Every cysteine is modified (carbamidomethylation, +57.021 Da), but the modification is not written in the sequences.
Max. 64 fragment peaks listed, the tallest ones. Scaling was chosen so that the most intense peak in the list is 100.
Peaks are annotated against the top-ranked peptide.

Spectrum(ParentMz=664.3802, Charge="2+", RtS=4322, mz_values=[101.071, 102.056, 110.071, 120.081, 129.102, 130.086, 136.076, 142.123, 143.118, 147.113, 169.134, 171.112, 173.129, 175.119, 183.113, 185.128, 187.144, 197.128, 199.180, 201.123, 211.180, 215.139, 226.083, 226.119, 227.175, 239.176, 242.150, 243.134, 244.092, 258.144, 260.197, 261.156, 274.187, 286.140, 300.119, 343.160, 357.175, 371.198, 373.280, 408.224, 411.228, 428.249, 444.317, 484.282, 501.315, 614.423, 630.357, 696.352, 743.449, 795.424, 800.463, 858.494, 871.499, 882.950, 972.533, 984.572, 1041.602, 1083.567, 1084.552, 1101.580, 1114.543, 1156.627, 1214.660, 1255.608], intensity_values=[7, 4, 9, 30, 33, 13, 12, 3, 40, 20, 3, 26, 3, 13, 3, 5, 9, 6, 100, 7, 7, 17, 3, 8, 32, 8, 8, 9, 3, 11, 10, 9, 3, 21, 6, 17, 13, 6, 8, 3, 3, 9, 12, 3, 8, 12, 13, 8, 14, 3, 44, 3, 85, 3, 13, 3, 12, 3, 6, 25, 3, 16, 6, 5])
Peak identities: 147.113 = y1; 260.197 = y2; 373.280 = y3; 444.317 = y4; 614.423 = y6; 858.494 = y8; 972.533 = y9; 1101.580 = y10; 1214.660 = y11; 227.175 = b2; 129.102 = y1-H2O; 130.086 = y1-NH3; 1083.567 = y10-H2O; 1084.552 = y10-NH3; 199.180 = a2; 242.150 = int. GLA; 357.175 = int. LEN; 102.056 = Imm-E
Likeliest peptide: ILENDEGLALLK
Confidence in the match: secure
Mods: none; Elemental formula: C59H102N14O20; Monoisotopic mass: 1326.7395 Da; Intensity explained: 37%; Bonds covered: 9 of 11; Source protein: Enolase (DPMN_159151, A0A9D4IQG2); Measured neutral mass: 1326.746 Da; Order not shown by the fragments: D5-E6, G7-L8

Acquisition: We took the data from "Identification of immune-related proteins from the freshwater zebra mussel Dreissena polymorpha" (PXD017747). Sample from Dreissena polymorpha. Proteolysis was carried out with trypsin. Acquisition instrument: Q Exactive HF.